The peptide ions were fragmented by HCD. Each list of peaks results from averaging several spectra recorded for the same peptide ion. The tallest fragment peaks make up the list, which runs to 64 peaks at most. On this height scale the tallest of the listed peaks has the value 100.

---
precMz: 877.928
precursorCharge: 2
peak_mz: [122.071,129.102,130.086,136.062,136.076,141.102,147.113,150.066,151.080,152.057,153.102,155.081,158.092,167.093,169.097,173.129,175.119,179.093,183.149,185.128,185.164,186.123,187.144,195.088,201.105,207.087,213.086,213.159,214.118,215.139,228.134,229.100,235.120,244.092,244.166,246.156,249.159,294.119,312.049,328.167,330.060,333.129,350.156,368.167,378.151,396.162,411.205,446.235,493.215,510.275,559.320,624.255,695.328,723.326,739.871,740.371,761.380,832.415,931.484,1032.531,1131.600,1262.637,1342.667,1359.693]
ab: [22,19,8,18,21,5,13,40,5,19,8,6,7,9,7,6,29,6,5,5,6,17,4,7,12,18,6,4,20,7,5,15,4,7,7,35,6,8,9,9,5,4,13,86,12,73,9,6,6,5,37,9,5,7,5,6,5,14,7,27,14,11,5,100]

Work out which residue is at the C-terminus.
Arginine, symbol R.

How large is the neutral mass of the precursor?
Take the m/z, subtract 1.00728, multiply what remains by 2, and you get 1753.841 Da.

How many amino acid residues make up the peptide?
Peptide length = 18 residues.

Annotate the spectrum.
  175.119 y1
  246.156 y2
  446.235 y4
  559.320 y5
  761.380 y7
  832.415 y8
  931.484 y9
  1032.531 y10
  1131.600 y11
  1262.637 y12
  1359.693 y13
  396.162 b5
  493.215 b6
  624.255 b7
  723.326 b8
  158.092 y1-NH3
  1342.667 y13-NH3
  739.871 y14-H2O++
  740.371 y14-NH3++
  378.151 b5-H2O
  368.167 a5
  695.328 a8
  167.093 int GH-CO
  185.128 int IA
  195.088 int GH
  201.105 int PM-CO
  229.100 int PM
  235.120 int HP
  328.167 int PMV

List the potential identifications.
GGSGHPMVTVASDIAEAR (confidence 99%)

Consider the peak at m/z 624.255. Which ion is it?
The peak at m/z 624.255 belongs to b7, i.e. the first 7 residues (GGSGHPM), charge 1+.

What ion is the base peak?
The peak at m/z 1359.693 is y13: the last 13 residues (PMVTVASDIAEAR), charge 1+.

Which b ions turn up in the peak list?
b5, b6, b7 and b8.